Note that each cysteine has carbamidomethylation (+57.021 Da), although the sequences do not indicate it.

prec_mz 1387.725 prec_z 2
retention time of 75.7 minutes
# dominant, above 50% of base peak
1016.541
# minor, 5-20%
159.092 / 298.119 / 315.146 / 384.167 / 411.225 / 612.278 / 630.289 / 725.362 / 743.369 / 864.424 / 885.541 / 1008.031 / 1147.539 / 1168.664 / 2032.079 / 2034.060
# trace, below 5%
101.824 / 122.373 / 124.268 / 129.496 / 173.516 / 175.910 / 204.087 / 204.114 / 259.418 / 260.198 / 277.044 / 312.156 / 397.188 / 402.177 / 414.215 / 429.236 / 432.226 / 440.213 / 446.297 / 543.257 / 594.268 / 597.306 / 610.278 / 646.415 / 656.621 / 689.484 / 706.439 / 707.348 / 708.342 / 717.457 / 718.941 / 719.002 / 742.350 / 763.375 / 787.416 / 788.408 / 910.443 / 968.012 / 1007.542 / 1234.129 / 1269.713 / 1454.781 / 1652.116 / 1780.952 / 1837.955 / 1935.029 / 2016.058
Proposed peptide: EVWQSLPPGPTQGQTPGEPAASLSVLK [0.99]
Chemical formula: C124H196N32O40; Monoisotopic mass: 2773.4287 Da; Bonds covered: 14 of 26; Taxon: Homo sapiens
Assigned peaks: 159.092 -> imm. W; 260.198 -> y2; 315.146 -> internal WQ; 384.167 -> internal WQS-H2O; 397.188 -> b3-H2O; 402.177 -> internal WQS; 414.215 -> internal VWQ; 446.297 -> y4; 543.257 -> b4; 612.278 -> b5-H2O; 630.289 -> b5; 646.415 -> y6; 717.457 -> y7; 725.362 -> b6-H2O; 743.369 -> b6; 885.541 -> y9; 968.012 -> y20++; 1007.542 -> y21-H2O++; 1008.031 -> y21-NH3++; 1016.541 -> y21++; 1168.664 -> y12; 1269.713 -> y13; 1454.781 -> y15; 1780.952 -> y18; 1837.955 -> y19; 1935.029 -> y20; 2032.079 -> y21

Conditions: Sample origin: Homo sapiens. Conditions of this sample: material: kidney tissue; method: LC-MS/MS, Q Exactive HF. The proteins underwent trypsin digestion. Ion dissociation was performed by HCD.